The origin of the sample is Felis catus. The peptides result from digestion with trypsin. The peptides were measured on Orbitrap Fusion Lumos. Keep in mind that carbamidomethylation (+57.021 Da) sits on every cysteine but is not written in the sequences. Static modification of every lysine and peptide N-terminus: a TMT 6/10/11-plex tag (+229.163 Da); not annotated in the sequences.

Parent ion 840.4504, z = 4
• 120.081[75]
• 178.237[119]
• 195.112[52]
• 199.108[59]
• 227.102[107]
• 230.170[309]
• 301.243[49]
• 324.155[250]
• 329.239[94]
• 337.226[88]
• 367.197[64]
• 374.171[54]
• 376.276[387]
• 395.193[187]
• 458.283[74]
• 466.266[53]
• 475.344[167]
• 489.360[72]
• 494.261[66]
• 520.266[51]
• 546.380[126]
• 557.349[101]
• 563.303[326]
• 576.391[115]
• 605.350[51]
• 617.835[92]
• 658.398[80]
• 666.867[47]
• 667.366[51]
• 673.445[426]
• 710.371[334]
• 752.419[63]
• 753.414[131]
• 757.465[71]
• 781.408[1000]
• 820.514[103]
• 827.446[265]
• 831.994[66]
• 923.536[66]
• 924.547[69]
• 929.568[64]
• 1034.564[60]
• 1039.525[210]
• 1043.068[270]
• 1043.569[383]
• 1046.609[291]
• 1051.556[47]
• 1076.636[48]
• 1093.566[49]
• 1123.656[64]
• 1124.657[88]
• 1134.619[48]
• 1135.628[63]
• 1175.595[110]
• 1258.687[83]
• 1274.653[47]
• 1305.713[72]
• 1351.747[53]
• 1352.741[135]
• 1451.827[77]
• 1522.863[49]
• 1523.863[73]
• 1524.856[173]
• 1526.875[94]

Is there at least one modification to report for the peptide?
The answer is no.

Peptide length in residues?
24 residues in total.

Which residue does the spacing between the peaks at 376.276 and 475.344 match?
For a gap of 99.068, the match is valine (V), with residue mass 99.068.

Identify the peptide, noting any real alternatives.
AFDFAPPEAVPEQKDPDPEFPTVK
Chance of being right: 99%
Close rivals: n/a

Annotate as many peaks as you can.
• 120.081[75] immonium F
• 178.237[119] unknown
• 195.112[52] internal-PP
• 199.108[59] internal-PT
• 227.102[107] internal-PE
• 230.170[309] tag ion
• 301.243[49] unknown
• 324.155[250] internal-PPE
• 329.239[94] unknown
• 337.226[88] y4²⁺
• 367.197[64] unknown
• 374.171[54] internal-PEF
• 376.276[387] y1
• 395.193[187] internal-APPE
• 458.283[74] unknown
• 466.266[53] unknown
• 475.344[167] y2
• 489.360[72] unknown
• 494.261[66] internal-PPEAV
• 520.266[51] unknown
• 546.380[126] unknown
• 557.349[101] unknown
• 563.303[326] b3
• 576.391[115] y3
• 605.350[51] unknown
• 617.835[92] unknown
• 658.398[80] unknown
• 666.867[47] unknown
• 667.366[51] unknown
• 673.445[426] y4
• 710.371[334] b4
• 752.419[63] y16³⁺
• 753.414[131] a5
• 757.465[71] unknown
• 781.408[1000] b5
• 820.514[103] y5
• 827.446[265] internal-PEQKD
• 831.994[66] unknown
• 923.536[66] unknown
• 924.547[69] unknown
• 929.568[64] unknown
• 1034.564[60] unknown
• 1039.525[210] unknown
• 1043.068[270] y14²⁺
• 1043.569[383] y14²⁺ M+1
• 1046.609[291] y7
• 1051.556[47] unknown
• 1076.636[48] unknown
• 1093.566[49] unknown
• 1123.656[64] unknown
• 1124.657[88] unknown
• 1134.619[48] unknown
• 1135.628[63] unknown
• 1175.595[110] b9
• 1258.687[83] y9
• 1274.653[47] b10
• 1305.713[72] unknown
• 1351.747[53] unknown
• 1352.741[135] unknown
• 1451.827[77] unknown
• 1522.863[49] unknown
• 1523.863[73] unknown
• 1524.856[173] unknown
• 1526.875[94] unknown

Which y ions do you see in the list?
y1, y2, y3, y4, y5, y7, y9, y14 and y16.

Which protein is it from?
Phosphoglucomutase 2 (PGM2, A0ABI7YVM4), residues 269 to 292.

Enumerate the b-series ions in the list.
b3, b4, b5, b9 and b10.